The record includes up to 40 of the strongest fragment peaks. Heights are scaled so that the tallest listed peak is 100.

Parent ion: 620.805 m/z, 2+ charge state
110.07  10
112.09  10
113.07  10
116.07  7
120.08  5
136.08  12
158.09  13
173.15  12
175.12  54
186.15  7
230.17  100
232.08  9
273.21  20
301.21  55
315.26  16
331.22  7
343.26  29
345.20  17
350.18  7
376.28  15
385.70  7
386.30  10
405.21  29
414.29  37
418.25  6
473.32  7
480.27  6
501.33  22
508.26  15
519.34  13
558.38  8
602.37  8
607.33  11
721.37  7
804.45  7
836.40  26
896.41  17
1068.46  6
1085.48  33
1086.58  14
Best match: [TMT6plex]-DYVNDTER
Match confidence: very strong
PTMs: a TMT 6/10/11-plex tag on the N-terminus
Elemental formula: C49[13C]4H82N13[15N]O20
Calculated mass: 1239.5934 Da
Bonds covered: 6 of 7
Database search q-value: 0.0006
Organism: Cupriavidus necator
Peptide ends: one end was not made by the enzyme
Assignments:
112.09: immonium R-NH3
136.08: immonium Y
158.09: y1-NH3+
175.12: y1+
230.17: intact tag
345.20: b1+
405.21: y3+
480.27: a2+
508.26: b2+
607.33: b3+
721.37: b4+
836.40: b5+
896.41: y7+

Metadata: Organism of origin: Cupriavidus necator H16. Experimental condition: strain: H16; material: cells. Proteolysis: trypsin. Spectra from Q Exactive. The peak lists were processed by MaxQuant, which moves fragments of known charge to their 1+ m/z.